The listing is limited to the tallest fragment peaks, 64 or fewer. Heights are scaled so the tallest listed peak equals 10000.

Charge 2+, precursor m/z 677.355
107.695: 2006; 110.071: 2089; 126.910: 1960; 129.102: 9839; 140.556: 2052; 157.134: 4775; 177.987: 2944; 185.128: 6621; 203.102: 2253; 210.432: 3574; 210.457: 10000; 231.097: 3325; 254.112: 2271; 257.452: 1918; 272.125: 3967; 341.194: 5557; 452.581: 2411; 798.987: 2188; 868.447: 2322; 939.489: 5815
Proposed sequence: LATEAADDILHGK 90%
Matched intensity: 56% | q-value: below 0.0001 | Source protein: Ribose import binding protein RbsB (rbsB, P36949) | Protein positions: 277-289 | Organism: Bacillus subtilis | Residues the ladder does not order: L1-A2, T3-E4, A6-L10, H11-K13
What each peak is: Imm-H 110.071, y1-H2O 129.102, a2 157.134, b2 185.128, internal EAA-H2O 254.112, internal EAA 272.125, y3 341.194, y8 868.447, y9 939.489

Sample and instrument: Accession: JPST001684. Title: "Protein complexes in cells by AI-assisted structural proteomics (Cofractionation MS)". The sample derives from Bacillus subtilis subsp. subtilis str. 168. Sample details: strain: 168. The proteins had been digested by trypsin. Instrument of acquisition: Q Exactive.